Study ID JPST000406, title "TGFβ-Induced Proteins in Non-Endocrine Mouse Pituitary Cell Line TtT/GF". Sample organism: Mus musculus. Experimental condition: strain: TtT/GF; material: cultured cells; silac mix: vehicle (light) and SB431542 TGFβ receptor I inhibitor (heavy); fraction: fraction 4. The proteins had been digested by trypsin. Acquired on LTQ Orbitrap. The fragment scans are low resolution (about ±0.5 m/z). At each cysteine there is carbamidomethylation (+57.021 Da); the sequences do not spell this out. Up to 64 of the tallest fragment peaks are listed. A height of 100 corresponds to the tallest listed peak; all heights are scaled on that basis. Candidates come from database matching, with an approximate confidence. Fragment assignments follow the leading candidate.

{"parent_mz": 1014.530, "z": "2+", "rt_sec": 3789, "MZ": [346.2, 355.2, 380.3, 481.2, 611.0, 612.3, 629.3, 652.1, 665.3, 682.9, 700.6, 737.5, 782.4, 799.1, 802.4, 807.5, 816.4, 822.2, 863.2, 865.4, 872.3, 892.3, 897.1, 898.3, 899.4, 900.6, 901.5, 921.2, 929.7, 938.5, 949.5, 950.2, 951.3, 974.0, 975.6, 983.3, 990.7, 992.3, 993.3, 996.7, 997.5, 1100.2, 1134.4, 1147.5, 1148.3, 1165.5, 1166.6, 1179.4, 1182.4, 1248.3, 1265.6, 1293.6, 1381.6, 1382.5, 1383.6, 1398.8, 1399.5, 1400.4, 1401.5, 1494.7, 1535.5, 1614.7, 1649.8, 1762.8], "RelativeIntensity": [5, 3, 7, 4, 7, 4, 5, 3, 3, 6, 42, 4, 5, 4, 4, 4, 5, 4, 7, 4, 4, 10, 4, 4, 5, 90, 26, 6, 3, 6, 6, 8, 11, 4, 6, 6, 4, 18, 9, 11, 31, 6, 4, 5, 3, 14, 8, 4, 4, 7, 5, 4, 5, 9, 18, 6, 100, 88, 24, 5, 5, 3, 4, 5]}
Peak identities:
700.6: y12++
863.2: b8+
900.6: y16++
992.3: b9-H2O+
993.3: b9-H2O+ isotope
1147.5: y10-H2O+
1165.5: y10+
1166.6: y10+ isotope
1381.6: y12-H2O+
1382.5: y12-NH3+
1399.5: y12+
1400.4: y12+ isotope
1494.7: y13-H2O+
Best candidate: LDGETIPHFPANQEVLNK(+6) (prob. 0.99)
PTMs: a heavy SILAC label on K18 | Explained intensity: 54% | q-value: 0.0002 | Protein's organism: Mus musculus | Measured neutral mass: 2027.045 Da | Order taken from the database: L1-D2, G3-I6, P7-H8, F9-K18